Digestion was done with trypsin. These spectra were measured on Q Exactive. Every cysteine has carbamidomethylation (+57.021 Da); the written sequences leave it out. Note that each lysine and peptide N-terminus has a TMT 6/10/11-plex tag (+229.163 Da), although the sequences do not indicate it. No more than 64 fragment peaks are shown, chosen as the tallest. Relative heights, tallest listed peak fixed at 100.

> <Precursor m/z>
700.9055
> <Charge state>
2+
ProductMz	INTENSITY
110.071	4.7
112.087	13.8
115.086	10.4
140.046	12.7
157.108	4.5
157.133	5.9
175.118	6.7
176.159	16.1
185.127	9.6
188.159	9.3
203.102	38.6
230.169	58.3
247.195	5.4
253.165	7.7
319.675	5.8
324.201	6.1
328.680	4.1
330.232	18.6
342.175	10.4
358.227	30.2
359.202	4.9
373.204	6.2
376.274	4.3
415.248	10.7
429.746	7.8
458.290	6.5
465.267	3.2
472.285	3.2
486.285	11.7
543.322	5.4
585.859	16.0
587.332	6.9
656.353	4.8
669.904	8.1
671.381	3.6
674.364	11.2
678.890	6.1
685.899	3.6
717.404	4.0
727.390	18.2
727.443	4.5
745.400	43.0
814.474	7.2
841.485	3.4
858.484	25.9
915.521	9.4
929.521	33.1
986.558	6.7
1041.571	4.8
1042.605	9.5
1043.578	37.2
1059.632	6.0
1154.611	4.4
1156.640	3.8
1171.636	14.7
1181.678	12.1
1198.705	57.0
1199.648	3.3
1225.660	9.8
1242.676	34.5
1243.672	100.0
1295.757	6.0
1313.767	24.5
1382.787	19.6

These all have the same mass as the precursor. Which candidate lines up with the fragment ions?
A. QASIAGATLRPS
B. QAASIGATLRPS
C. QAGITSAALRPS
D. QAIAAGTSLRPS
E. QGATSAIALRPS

QGATSAIALRPS, option E. The b and y ions that match come to 9 for A, 11 for B, 13 for C, 9 for D and 20 for E.

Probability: 99%
Fragment matches: 112.087 (imm. R-17), 157.133 (AI-28 internal), 185.127 (AI internal), 203.102 (y2), 230.169 (cleaved tag), 330.232 (a1), 342.175 (y3-17), 358.227 (b1), 359.202 (y3), 373.204 (TSAI internal), 415.248 (b2), 458.290 (a3), 472.285 (y4), 486.285 (b3), 543.322 (y5), 587.332 (b4), 656.353 (b5-18), 674.364 (b5), 717.404 (a6), 727.390 (b6-18), 727.443 (y7), 745.400 (b6), 814.474 (y8), 858.484 (b7), 915.521 (y9), 929.521 (b8), 986.558 (y10), 1042.605 (b9), 1043.578 (y11), 1181.678 (b10-17), 1198.705 (b10), 1295.757 (b11)